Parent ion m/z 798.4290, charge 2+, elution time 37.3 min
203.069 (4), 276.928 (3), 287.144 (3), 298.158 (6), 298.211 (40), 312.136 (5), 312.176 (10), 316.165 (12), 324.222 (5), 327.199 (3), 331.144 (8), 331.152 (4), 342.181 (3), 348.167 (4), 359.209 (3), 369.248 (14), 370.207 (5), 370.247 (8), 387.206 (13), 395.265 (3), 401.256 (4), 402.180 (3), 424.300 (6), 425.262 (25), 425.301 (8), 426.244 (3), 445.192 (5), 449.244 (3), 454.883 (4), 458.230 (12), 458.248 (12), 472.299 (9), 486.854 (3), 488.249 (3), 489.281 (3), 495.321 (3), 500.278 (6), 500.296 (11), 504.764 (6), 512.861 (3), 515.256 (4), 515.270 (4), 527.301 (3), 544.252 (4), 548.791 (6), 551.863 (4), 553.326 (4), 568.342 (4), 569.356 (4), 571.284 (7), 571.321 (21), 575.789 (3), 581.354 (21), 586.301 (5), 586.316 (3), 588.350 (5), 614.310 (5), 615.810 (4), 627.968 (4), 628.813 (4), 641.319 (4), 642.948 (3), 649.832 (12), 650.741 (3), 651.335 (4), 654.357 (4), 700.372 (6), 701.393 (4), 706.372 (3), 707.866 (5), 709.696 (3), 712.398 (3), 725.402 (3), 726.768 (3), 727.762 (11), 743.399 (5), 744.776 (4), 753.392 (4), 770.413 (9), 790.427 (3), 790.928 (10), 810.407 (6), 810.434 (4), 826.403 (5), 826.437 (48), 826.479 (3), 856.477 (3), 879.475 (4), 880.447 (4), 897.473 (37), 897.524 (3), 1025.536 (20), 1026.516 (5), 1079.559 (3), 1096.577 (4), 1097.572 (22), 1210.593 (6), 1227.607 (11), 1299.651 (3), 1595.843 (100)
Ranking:
  LAIAMAQAGGMGVLHR, probability 99%
Mods: none
Theoretical neutral mass: 1594.8436 Da
Backbone bonds with an ion: 11 of 15
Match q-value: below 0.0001
Source protein: Inosine-5'-monophosphate dehydrogenase (guaB, A0A0H3C768)
Taxon: Caulobacter vibrioides
Peak assignments: 826.437 = y8; 298.211 = b3; 897.473 = y9; 425.262 = y3; 571.321 = b6; 581.354 = y5; 1025.536 = y10; 369.248 = b4; 387.206 = int AIAM; 649.832 = y13++; 1227.607 = y12; 500.296 = b5; 312.176 = y2; 472.299 = a5; 770.413 = b8; 331.144 = int MAQ; 810.407 = b9-NH3; 548.791 = y11++; 504.764 = y10-NH3++; 1210.593 = y12-NH3; 614.310 = y12++; 1096.577 = y11; 553.326 = b6-H2O; 641.319 = y13-NH3++; 753.392 = b8-NH3; 880.447 = y9-NH3; 706.372 = y14++; 402.180 = int AMAQ; 449.244 = y9++; 712.398 = y6; 1079.559 = y11-NH3

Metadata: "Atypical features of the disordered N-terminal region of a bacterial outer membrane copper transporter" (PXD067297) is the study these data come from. Species sampled: Caulobacter vibrioides NA1000. Protein digestion was performed with trypsin. Mass spectrometer: timsTOF Pro.